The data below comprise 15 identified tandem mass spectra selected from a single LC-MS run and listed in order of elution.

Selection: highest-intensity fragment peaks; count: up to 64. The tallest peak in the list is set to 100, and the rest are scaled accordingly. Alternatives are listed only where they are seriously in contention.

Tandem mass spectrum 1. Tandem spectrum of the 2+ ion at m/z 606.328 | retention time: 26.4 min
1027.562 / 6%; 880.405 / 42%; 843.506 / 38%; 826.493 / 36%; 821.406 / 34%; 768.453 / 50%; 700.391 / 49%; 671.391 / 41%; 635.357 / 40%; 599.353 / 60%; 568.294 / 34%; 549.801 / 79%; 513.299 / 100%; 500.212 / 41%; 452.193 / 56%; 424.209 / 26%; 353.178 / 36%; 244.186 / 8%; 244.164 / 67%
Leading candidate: [Acetyl]-AAPAM[Oxidation]LPGQAVK
Probability correct: 0.90
PTMs: acetylation on the N-terminus and oxidation on M5
Theoretical neutral mass: 1210.6380 Da
Taxon: Chlamydomonas reinhardtii
Assignments: 353.178 [b4] | 500.212 [b5] | 549.801 [y11^2+] | 599.353 [y6] | 1027.562 [y10]

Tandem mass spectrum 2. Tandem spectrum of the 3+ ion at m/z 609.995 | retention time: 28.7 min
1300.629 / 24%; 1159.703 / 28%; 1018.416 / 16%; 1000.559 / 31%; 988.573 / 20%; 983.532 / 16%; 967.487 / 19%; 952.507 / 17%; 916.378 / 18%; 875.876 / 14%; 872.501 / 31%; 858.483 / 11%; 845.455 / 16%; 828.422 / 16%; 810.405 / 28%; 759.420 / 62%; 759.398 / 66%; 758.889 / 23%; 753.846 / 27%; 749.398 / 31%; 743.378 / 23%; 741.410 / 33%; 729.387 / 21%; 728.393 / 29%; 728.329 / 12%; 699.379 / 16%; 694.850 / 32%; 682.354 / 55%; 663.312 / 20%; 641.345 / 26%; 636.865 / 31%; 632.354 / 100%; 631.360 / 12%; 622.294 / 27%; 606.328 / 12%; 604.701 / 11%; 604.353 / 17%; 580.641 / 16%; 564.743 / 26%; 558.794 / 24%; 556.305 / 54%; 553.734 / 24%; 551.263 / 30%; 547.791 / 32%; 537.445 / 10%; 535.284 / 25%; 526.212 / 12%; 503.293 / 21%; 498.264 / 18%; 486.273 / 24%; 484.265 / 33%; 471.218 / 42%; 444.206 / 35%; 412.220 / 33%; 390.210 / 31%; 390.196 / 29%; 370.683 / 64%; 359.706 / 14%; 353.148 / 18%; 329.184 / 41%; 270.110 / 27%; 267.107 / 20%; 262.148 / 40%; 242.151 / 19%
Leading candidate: AQLQSATQQLQQLQSR
Probability correct: 0.90
PTMs: none
Theoretical neutral mass: 1826.9599 Da
Taxon: Chlamydomonas reinhardtii
Assignments: 262.148 [y2] | 329.184 [LQS internal] | 390.210 [y3] | 486.273 [y4-NH3] | 503.293 [y4] | 556.305 [y9-NH3^2+] | 606.328 [y10-H2O^2+] | 631.360 [y5] | 682.354 [b7-H2O] | 741.410 [y6-H2O] | 749.398 [y13-H2O^2+] | 759.420 [y6] | 810.405 [b8-H2O] | 828.422 [b8] | 872.501 [y7] | 983.532 [y8-NH3] | 1000.559 [y8]

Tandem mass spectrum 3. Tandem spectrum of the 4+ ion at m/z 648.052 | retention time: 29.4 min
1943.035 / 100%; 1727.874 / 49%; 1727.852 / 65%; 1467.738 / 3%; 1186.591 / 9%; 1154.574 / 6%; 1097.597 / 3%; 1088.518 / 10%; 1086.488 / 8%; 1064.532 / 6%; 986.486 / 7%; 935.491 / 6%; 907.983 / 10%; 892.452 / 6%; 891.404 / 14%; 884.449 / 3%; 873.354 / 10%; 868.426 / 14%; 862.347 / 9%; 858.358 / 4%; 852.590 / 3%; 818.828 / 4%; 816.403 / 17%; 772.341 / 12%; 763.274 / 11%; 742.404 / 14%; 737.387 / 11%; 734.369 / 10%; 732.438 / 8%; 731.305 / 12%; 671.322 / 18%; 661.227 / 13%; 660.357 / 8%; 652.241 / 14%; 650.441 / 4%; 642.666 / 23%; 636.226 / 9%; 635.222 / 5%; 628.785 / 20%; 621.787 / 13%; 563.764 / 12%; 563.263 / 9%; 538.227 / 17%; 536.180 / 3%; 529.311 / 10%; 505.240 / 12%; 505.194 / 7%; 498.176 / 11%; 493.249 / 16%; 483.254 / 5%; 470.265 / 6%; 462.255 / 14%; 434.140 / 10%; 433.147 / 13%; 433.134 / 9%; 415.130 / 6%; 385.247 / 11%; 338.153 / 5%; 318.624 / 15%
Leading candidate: MADDMAQVPYVTNPATHSMREPK
Probability correct: 0.90
PTMs: none
Theoretical neutral mass: 2588.1822 Da
Taxon: Chlamydomonas reinhardtii
Assignments: 415.130 [b4-H2O] | 433.134 [b4] | 493.249 [y8^2+] | 529.311 [y4] | 635.222 [b6] | 660.357 [y5] | 734.369 [y13^2+] | 763.274 [b7] | 862.347 [b8] | 884.449 [y7] | 1467.738 [y13] | 1727.852 [y15]

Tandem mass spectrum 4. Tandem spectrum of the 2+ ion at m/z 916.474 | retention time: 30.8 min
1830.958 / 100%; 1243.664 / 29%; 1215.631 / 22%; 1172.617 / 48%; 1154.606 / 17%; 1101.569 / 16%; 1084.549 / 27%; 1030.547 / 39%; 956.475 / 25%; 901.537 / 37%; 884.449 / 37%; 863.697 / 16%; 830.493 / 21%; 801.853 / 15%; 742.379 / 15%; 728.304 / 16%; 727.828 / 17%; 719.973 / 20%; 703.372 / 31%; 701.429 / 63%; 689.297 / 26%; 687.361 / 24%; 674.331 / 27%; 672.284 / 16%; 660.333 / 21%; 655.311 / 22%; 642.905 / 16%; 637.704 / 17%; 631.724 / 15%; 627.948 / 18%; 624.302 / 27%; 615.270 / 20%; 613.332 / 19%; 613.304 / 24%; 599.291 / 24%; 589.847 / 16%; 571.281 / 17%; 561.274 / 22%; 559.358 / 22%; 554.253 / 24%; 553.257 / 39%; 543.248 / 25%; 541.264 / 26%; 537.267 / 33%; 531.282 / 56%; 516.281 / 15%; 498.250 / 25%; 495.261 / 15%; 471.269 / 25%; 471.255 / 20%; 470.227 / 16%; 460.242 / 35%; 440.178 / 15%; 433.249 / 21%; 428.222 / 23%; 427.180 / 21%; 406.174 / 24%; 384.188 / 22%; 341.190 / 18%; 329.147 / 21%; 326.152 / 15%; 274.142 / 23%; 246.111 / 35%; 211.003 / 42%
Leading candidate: TSASLEAAAEAEAAKAAAAK
Probability correct: 0.90
PTMs: none
Theoretical neutral mass: 1830.9323 Da
Taxon: Chlamydomonas reinhardtii
Assignments: 329.147 [b4-H2O] | 460.242 [b5] | 559.358 [y6] | 571.281 [b6-H2O] | 613.332 [y14-H2O^2+] | 660.333 [b7] | 701.429 [y8] | 1030.547 [y11] | 1084.549 [y12-NH3] | 1101.569 [y12] | 1154.606 [y13-H2O] | 1172.617 [y13] | 1243.664 [y14]

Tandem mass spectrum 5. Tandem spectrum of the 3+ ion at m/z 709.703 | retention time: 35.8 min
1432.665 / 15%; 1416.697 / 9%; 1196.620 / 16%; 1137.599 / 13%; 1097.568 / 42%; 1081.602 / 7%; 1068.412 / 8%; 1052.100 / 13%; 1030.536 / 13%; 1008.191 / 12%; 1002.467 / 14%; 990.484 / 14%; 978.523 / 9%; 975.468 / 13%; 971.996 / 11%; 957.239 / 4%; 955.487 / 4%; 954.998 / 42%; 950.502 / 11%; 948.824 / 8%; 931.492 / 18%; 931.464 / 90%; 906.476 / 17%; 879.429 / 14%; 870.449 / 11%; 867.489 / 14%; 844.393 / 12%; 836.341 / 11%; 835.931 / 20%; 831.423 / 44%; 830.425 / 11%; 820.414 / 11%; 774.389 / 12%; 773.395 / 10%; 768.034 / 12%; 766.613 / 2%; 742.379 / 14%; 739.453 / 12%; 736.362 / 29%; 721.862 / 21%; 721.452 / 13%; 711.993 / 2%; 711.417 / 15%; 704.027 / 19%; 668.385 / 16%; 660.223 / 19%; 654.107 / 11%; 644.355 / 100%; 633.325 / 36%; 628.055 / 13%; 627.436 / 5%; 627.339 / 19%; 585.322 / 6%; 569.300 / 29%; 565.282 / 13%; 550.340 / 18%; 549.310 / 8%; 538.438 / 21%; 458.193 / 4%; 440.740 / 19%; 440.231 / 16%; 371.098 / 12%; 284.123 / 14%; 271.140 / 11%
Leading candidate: FAPPKVAGVDDVTGEPLMQR
Probability correct: 0.90
PTMs: none
Theoretical neutral mass: 2126.0830 Da
Taxon: Chlamydomonas reinhardtii
Assignments: 284.123 [GEP internal] | 627.339 [y5-NH3] | 644.355 [y5] | 704.027 [parent-NH3^3+] | 711.417 [b7] | 742.379 [b15^2+] | 773.395 [y6] | 830.425 [y7] | 906.476 [y17^2+] | 931.464 [y8] | 954.998 [y18^2+] | 1030.536 [y9] | 1097.568 [b11] | 1196.620 [b12] | 1416.697 [y13]

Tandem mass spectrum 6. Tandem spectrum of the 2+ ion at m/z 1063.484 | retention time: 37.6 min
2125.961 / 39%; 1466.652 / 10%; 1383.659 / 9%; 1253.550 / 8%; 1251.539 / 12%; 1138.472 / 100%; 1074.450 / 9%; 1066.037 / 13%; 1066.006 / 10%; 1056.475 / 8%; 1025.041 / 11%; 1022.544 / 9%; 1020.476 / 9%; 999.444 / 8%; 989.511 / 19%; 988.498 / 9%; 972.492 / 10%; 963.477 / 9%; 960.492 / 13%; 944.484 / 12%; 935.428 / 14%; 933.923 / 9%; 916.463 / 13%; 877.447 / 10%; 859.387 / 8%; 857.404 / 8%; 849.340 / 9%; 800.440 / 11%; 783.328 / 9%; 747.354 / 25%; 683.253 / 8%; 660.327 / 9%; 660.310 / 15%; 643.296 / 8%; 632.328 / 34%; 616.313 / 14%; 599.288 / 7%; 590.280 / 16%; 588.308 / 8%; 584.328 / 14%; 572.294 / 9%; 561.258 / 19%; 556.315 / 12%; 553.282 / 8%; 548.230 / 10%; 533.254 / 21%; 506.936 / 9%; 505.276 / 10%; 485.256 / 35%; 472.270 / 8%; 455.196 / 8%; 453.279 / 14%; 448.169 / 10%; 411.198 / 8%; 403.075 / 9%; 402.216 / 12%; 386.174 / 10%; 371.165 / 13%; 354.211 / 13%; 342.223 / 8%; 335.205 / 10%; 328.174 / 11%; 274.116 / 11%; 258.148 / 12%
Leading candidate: GMALGMVSQLPEEDATSM[Oxidation]SR
Probability correct: 0.90
PTMs: oxidation on M18
Theoretical neutral mass: 2124.9490 Da
Taxon: Chlamydomonas reinhardtii
Assignments: 561.258 [b6] | 632.328 [a7] | 660.327 [b7] | 747.354 [b8] | 783.328 [y7] | 857.404 [b9-H2O] | 933.923 [y17^2+] | 988.498 [b10] | 1138.472 [y10] | 1251.539 [y11] | 1466.652 [y13] | 2125.961 [parent]

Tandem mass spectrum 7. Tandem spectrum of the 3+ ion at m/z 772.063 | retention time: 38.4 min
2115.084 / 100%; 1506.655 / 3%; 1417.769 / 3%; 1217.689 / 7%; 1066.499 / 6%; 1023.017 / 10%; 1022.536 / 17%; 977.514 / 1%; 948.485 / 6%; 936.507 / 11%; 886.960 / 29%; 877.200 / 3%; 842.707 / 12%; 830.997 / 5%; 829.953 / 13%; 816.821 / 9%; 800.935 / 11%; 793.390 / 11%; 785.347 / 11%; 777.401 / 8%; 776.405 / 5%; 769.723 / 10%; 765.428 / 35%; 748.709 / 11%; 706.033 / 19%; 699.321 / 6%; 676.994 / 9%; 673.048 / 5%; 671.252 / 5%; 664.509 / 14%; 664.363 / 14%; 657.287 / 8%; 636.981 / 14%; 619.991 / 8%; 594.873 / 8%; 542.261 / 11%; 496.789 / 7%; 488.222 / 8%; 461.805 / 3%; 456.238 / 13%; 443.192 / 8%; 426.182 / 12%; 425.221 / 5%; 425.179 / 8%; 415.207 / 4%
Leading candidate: AQAGDVDGAIAENVKVQMEQLK
Probability correct: 0.90
PTMs: none
Theoretical neutral mass: 2313.1635 Da
Assignments: 425.179 [b5-H2O] | 443.192 [b5] | 488.222 [VQME internal] | 542.261 [b6] | 657.287 [b7] | 664.363 [y11-H2O^2+] | 765.428 [y13^2+] | 776.405 [y6] | 785.347 [b9] | 800.935 [y14^2+] | 886.960 [y16^2+] | 936.507 [y17^2+] | 1022.536 [y19^2+] | 2115.084 [y20]

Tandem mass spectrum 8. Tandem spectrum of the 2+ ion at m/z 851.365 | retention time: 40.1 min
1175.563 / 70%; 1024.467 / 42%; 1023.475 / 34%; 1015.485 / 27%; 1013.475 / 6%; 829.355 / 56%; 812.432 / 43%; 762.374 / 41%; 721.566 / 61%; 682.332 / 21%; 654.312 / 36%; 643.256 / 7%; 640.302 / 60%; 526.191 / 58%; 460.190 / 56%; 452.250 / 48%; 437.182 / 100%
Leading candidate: [Gln->pyro-Glu]-QADNNYMLEGMAAYK
Probability correct: 0.90
PTMs: cyclisation to pyroglutamate on the N-terminus
Theoretical neutral mass: 1700.7174 Da
Taxon: Chlamydomonas reinhardtii
Assignments: 437.182 [MAAY internal] | 452.250 [y4] | 526.191 [b5] | 640.302 [y6] | 1013.475 [y9]

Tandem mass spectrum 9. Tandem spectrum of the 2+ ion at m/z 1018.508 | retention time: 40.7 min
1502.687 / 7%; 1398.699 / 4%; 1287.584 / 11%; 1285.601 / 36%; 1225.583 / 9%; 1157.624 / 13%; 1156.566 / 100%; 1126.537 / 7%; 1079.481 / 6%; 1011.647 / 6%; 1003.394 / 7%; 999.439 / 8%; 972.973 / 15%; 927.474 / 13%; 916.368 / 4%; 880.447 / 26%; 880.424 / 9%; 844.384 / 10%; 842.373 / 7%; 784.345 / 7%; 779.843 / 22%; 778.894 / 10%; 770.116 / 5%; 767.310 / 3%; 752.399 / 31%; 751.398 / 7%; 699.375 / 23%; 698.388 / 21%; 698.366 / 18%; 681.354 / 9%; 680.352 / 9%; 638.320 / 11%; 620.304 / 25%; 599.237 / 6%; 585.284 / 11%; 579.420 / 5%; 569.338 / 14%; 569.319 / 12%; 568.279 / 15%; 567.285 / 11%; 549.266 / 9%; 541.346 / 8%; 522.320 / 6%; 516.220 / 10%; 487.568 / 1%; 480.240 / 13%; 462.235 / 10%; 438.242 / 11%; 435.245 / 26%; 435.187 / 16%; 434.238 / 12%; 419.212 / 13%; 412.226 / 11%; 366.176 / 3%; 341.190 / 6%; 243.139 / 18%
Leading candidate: [Gln->pyro-Glu]-QAPSLSALEPSSPDDVAAAAR
Probability correct: 0.90
PTMs: cyclisation to pyroglutamate on the N-terminus
Theoretical neutral mass: 2034.9858 Da
Taxon: Chlamydomonas reinhardtii
Assignments: 462.235 [b5-H2O] | 480.240 [b5] | 549.266 [b6-H2O] | 567.285 [b6] | 569.338 [PSLSAL internal] | 599.237 [PSSPDD internal] | 620.304 [b7-H2O] | 638.320 [b7] | 751.398 [b8] | 778.894 [y16^2+] | 880.447 [b9] | 927.474 [y19^2+] | 1156.566 [y12] | 1285.601 [y13] | 1398.699 [y14]

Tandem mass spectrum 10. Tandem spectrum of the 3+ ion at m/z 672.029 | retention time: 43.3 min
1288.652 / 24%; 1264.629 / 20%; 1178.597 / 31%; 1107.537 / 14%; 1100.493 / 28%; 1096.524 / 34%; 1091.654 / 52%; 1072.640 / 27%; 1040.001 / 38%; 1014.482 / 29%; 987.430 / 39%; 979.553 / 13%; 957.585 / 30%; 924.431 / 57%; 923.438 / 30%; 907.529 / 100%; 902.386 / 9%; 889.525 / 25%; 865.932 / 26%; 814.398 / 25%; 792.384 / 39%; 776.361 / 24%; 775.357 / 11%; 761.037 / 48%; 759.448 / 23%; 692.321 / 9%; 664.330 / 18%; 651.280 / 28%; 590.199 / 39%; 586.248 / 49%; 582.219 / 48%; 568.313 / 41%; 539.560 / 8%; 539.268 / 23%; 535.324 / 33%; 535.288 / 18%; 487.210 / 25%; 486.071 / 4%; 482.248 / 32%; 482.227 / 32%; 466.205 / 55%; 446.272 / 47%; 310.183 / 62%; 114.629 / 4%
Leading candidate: VPAGPILSTAAIMQEPQYK
Probability correct: 0.90
PTMs: none
Theoretical neutral mass: 2013.0605 Da
Taxon: Chlamydomonas reinhardtii
Assignments: 535.288 [y4] | 535.324 [b6] | 664.330 [y5] | 775.357 [y6-NH3] | 792.384 [y6] | 889.525 [b10-H2O] | 907.529 [b10] | 923.438 [y7] | 1091.654 [b12] | 1107.537 [y9] | 1178.597 [y10]

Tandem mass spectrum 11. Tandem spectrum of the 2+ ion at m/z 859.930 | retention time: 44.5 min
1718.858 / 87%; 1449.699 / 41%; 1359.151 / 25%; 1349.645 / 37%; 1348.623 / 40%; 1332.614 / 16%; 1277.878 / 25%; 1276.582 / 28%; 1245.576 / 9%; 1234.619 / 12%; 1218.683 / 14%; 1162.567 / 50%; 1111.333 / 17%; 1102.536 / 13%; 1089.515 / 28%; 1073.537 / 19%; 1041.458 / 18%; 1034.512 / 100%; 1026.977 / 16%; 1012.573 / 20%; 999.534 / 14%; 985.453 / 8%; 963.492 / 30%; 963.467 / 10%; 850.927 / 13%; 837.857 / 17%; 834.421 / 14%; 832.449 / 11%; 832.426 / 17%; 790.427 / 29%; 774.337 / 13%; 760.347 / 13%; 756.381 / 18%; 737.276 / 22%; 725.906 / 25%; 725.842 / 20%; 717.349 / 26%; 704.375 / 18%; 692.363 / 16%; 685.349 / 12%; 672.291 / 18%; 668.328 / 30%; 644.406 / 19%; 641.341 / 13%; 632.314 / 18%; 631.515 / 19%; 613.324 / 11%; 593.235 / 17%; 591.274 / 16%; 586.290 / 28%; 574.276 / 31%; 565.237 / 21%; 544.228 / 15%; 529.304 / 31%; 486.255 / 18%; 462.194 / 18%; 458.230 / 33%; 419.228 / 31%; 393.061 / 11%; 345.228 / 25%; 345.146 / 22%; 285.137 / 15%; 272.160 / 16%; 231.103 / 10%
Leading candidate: VGITDAQAMQMVEGLR
Probability correct: 0.99
PTMs: none
Theoretical neutral mass: 1717.8491 Da
Taxon: Chlamydomonas reinhardtii
Assignments: 272.160 [GIT internal] | 345.228 [y3] | 486.255 [b5] | 668.328 [b7-NH3] | 685.349 [b7] | 704.375 [y6] | 756.381 [b8] | 832.426 [y7] | 850.927 [parent-H2O^2+] | 963.467 [y8] | 1034.512 [y9] | 1162.567 [y10] | 1245.576 [b12] | 1348.623 [y12] | 1449.699 [y13] | 1718.858 [parent]

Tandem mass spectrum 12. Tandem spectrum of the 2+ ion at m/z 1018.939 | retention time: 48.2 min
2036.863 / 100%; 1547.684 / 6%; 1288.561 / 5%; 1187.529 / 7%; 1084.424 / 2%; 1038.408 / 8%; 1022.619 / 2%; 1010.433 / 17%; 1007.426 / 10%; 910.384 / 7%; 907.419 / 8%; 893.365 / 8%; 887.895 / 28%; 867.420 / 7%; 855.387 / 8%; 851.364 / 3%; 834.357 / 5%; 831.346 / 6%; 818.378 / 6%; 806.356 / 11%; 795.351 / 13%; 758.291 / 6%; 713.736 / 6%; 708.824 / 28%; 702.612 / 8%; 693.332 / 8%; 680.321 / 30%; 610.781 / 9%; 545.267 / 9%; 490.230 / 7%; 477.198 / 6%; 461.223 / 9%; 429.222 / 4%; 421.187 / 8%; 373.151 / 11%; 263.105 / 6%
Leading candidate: FDAGVMETYLDDMRDMK
Probability correct: 0.90
PTMs: none
Theoretical neutral mass: 2035.8689 Da
Taxon: Chlamydomonas reinhardtii
Assignments: 263.105 [b2] | 373.151 [b4-H2O] | 490.230 [b5] | 680.321 [y5] | 708.824 [y11^2+] | 795.351 [y6] | 851.364 [b8] | 887.895 [y15^2+] | 893.365 [y7-NH3] | 910.384 [y7] | 1010.433 [parent-NH3^2+] | 1547.684 [y12]

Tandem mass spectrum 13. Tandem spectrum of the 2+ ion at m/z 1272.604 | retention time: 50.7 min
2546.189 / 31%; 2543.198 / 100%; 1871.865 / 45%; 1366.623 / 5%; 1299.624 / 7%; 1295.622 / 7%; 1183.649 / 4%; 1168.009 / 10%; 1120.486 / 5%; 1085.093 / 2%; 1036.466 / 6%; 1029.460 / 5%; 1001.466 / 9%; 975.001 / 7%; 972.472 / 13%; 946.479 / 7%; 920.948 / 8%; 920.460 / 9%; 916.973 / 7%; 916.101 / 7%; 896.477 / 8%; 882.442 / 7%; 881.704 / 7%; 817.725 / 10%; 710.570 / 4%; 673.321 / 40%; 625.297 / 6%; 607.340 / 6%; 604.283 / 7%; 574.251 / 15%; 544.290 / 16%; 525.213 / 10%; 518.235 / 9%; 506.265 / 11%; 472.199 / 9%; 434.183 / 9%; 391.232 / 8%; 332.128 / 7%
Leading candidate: VLEMAEPQMGYNAATGEFVDMIK
Probability correct: 0.90
PTMs: none
Theoretical neutral mass: 2543.1746 Da
Taxon: Chlamydomonas reinhardtii
Assignments: 332.128 [EMA internal] | 391.232 [y3] | 506.265 [y4] | 544.290 [b5] | 673.321 [b6] | 920.460 [y8-H2O] | 1029.460 [b9] | 1036.466 [y19^2+] | 1295.622 [y12] | 1871.865 [y17]

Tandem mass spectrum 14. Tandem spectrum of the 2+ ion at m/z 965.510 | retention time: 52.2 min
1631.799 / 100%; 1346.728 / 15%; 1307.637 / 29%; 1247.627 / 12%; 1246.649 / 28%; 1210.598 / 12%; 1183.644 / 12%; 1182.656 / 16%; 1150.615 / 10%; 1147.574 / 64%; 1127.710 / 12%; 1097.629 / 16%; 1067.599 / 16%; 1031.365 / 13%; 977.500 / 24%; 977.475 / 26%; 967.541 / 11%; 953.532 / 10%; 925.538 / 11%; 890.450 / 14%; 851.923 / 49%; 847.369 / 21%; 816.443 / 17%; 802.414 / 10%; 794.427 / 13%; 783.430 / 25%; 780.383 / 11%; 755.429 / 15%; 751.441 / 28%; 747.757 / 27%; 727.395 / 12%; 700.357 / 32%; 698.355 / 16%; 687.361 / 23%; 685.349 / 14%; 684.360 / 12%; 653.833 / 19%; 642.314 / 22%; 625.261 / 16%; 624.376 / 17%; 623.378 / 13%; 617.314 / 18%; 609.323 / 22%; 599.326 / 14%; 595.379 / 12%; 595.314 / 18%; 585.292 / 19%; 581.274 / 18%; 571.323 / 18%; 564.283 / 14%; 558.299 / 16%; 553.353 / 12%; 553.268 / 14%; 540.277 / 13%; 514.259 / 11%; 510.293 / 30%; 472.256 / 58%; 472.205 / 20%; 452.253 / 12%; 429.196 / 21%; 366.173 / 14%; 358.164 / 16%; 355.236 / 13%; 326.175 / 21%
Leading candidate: AVGDELVVGLINDAEIM[Oxidation]R
Probability correct: 0.90
PTMs: oxidation on M17
Theoretical neutral mass: 1928.9877 Da
Taxon: Chlamydomonas reinhardtii
Assignments: 358.164 [DEL internal] | 429.196 [DAEI internal] | 472.205 [b5] | 564.283 [y4] | 571.323 [y5-CH4SO] | 585.292 [b6] | 617.314 [y5-H2O] | 684.360 [b7] | 755.429 [a8] | 783.430 [b8] | 794.427 [y14^2+] | 847.369 [y7-NH3] | 925.538 [a10] | 953.532 [b10] | 977.475 [y8] | 1147.574 [y10] | 1182.656 [y11-CH4SO] | 1246.649 [y11]

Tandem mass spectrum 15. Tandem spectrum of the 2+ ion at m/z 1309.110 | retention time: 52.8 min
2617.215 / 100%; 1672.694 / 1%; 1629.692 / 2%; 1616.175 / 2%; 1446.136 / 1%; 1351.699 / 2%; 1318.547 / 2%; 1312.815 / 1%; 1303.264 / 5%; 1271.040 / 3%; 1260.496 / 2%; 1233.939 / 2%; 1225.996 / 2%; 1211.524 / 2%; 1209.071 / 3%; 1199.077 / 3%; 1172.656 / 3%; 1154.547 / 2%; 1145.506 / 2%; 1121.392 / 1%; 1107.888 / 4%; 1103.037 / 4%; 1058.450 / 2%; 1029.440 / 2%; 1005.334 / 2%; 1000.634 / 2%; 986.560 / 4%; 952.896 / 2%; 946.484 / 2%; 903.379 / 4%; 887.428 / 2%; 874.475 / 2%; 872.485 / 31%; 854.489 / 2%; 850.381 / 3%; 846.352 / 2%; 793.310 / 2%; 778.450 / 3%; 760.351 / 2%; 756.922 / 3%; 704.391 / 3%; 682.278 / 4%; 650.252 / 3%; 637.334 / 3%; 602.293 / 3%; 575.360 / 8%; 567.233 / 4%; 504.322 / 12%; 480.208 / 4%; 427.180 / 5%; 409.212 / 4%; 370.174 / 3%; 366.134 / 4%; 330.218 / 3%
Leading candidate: EAVDSQSDEC[Carbamidomethyl]PVEWLPAEAPLFK
Probability correct: 0.90
PTMs: carbamidomethylation on C10
Theoretical neutral mass: 2616.2054 Da
Taxon: Chlamydomonas reinhardtii
Assignments: 504.322 [y4] | 575.360 [y5] | 704.391 [y6] | 854.489 [y8-H2O] | 872.485 [y8] | 1121.392 [b10] | 1209.071 [y21^2+] | 2617.215 [parent]

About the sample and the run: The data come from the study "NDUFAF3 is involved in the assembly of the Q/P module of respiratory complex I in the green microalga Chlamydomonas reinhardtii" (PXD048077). This sample is of Chlamydomonas reinhardtii origin. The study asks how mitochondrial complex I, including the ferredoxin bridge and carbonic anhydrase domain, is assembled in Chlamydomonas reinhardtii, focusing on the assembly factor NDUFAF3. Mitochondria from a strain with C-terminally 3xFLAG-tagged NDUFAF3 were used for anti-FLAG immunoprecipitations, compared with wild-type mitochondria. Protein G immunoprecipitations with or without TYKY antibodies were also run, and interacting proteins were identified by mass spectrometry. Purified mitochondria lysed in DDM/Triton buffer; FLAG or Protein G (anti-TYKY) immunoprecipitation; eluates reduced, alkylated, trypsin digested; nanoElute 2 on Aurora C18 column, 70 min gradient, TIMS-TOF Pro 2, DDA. Recorded for this sample: material: purified mitochondria; extract: immunoprecipitation eluate. The protease here was trypsin. Data were collected on Q Exactive.